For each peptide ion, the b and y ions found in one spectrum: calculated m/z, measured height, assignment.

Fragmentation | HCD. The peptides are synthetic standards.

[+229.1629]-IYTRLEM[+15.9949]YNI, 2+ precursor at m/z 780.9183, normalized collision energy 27
132.102 3 y1
246.145 18 y2
343.254 54 b1
409.208 7 y3
438.779 4 b5++
503.300 37 b6++
506.318 10 b2
556.244 4 y4
576.818 16 b7++
607.365 5 b3
658.350 25 b8++
715.371 100 b9++
876.550 4 b5
1005.593 6 b6
1055.519 5 y8
1218.582 28 y9

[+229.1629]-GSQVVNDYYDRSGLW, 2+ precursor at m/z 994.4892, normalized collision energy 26
205.097 6 y1
287.192 8 b1
318.181 5 y2
374.224 11 b2
462.235 3 y4
502.282 15 b3
601.351 30 b4
618.336 84 y5
700.419 33 b5
763.875 20 b11++
807.391 13 b12++
814.462 10 b6
835.902 14 b13++
892.444 66 b14++
896.426 5 y7
929.489 100 b7
1059.489 69 y8
1092.552 7 b8
1288.559 10 y10
1370.643 23 b10
1387.628 11 y11

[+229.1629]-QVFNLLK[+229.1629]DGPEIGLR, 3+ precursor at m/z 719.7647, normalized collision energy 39
120.081 13 imm F
175.119 39 y1
288.203 2 y2
345.224 4 y3
358.229 41 b1
457.297 23 b2
458.309 23 y4
587.351 2 y5
604.366 12 b3
607.359 3 y9++
651.421 8 b7++
663.901 4 y10++
684.404 5 y6
708.934 24 b8++
718.409 26 b4
720.443 28 y11++
737.445 9 b9++
741.425 100 y7
777.464 4 y12++
831.493 15 b5
850.493 13 b11++
850.998 15 y13++
856.452 11 y8
900.533 5 y14++
907.035 3 b12++
935.546 6 b13++
944.577 9 b6
992.088 6 b14++
1213.710 6 y9
1326.794 3 y10
1439.878 2 y11
1553.921 2 y12

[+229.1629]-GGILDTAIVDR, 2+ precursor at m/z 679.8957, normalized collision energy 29
175.119 83 y1
287.192 7 b1
290.146 3 y2
344.213 5 b2
389.214 4 y3
457.297 15 b3
502.298 2 y4
570.381 8 b4
573.336 3 y5
674.383 100 y6
685.408 99 b5
786.456 6 b6
789.410 8 y7
857.493 24 b7
902.494 13 y8
970.577 22 b8
1015.578 1 y9
1069.646 10 b9
1072.600 5 y10
1184.672 69 b10

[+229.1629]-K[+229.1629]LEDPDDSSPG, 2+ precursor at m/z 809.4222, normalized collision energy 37
173.092 100 y2
260.124 10 y3
521.321 4 b5++
578.834 31 b6++
587.428 23 b1
636.348 77 b7++
679.864 21 b8++
700.512 6 b2
723.380 8 b9++
829.555 12 b3
944.582 52 b4
1156.661 6 b6
1271.688 10 b7
1358.720 4 b8

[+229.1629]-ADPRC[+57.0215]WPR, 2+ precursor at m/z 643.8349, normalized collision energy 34
175.119 12 y1
272.172 8 y2
301.207 9 b1
335.198 2 b4++
387.695 2 y5++
416.234 85 b2
436.221 100 y6++
458.251 5 y3
618.282 13 y4
829.419 11 b5
871.436 23 y6

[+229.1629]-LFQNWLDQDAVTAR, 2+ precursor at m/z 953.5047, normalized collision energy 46
175.119 82 y1
246.156 18 y2
343.254 100 b1
347.204 13 y3
446.272 7 y4
490.323 48 b2
517.309 85 y5
618.381 42 b3
632.336 5 y6
732.424 67 b4
760.395 26 y7
875.422 4 y8
918.503 13 b5
988.506 3 y9
1031.588 2 b6
1146.615 5 b7
1174.585 2 y10
1389.700 1 b9

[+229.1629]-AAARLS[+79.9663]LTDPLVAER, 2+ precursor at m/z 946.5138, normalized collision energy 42
175.119 36 y1
301.207 12 b1
304.162 3 y2
372.244 9 b2
375.199 5 y3
443.282 8 b3
474.267 2 y4
587.351 1 y5
599.383 10 b4
684.404 100 y6
712.467 2 b5

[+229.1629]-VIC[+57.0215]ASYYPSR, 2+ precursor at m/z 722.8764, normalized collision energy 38
175.119 55 y1
262.151 3 y2
329.239 100 b1
359.204 35 y3
442.323 38 b2
522.267 14 y4
602.353 26 b3
673.390 23 b4
685.330 9 y5
760.422 54 b5
772.362 12 y6
843.400 15 y7
923.486 35 b6
1003.430 32 y8
1086.549 19 b7
1116.514 45 y9
1270.634 5 b9